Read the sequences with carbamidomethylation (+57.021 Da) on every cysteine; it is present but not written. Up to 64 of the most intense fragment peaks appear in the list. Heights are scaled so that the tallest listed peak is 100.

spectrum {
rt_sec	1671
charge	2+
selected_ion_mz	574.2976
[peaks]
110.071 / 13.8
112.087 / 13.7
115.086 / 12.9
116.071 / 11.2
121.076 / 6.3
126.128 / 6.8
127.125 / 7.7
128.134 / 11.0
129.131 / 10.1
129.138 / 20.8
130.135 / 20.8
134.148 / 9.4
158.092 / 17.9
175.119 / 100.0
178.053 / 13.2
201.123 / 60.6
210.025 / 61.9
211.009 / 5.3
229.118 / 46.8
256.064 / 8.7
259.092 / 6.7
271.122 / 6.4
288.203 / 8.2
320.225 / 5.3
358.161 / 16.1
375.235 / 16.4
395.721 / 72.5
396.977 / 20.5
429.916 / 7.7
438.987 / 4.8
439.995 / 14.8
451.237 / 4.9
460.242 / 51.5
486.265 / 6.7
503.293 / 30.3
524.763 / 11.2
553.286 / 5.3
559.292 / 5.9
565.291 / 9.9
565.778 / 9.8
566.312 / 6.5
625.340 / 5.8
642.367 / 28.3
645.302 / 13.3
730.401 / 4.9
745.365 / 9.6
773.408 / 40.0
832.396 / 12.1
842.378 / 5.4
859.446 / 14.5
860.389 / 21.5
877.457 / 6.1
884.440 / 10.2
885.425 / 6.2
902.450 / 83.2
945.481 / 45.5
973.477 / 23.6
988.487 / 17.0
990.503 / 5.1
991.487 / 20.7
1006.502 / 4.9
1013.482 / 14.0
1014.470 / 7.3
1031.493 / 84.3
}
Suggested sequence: VEEMRQSLR (high, 99%)
Formula: C46H82N16O16S
Calculated mass: 1146.5815 Da
Precursor mass error: -0.8 ppm
Cleavages seen: 7 of 8
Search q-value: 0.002
Observed mass: 1146.581 Da
Order not shown by the fragments: M4-R5
Identified fragments: immonium R-NH3 112.087 | y1-NH3+ 158.092 | y1+ 175.119 | a2+ 201.123 | b2+ 229.118 | internal EE 259.092 | y2+ 288.203 | b3+ 358.161 | y3+ 375.235 | y6++ 395.721 | y7-H2O++ 451.237 | y7++ 460.242 | y4-NH3+ 486.265 | y4+ 503.293 | y8++ 524.763 | parent-H2O++ 565.291 | y5-NH3+ 642.367 | b5+ 645.302 | y6-NH3+ 773.408 | a7+ 832.396 | b7-H2O+ 842.378 | b7+ 860.389 | y7-NH3+ 902.450 | a8+ 945.481 | b8+ 973.477 | y8-NH3+ 1031.493

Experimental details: The study covers Acyrthosiphon pisum and Mus musculus. Carbonate membrane enrichment, NEM blocking of free cysteines, Lys-C/trypsin digestion, TMTpro labelling, SDC acid precipitation, DTT de-palmitoylation and iodoacetamide alkylation, high-pH RP fractionation into 20 fractions; nanoLC C18, Orbitrap Exploris 480, HCD. The sample: material: tissue membrane protein fraction (pooled TMT mix of six tissues); tmt channels: kidney, heart, brain, liver, brown adipose tissue, white adipose tissue (2 replicates each), tissue mixture; extract: SDC-ACE enriched de-palmitoylated peptides; method: TMTpro labelling, high pH RP fractionation, Orbitrap Exploris 480, HCD; fraction: high pH fraction 01. For digestion, trypsin was used. Fragmentation by HCD.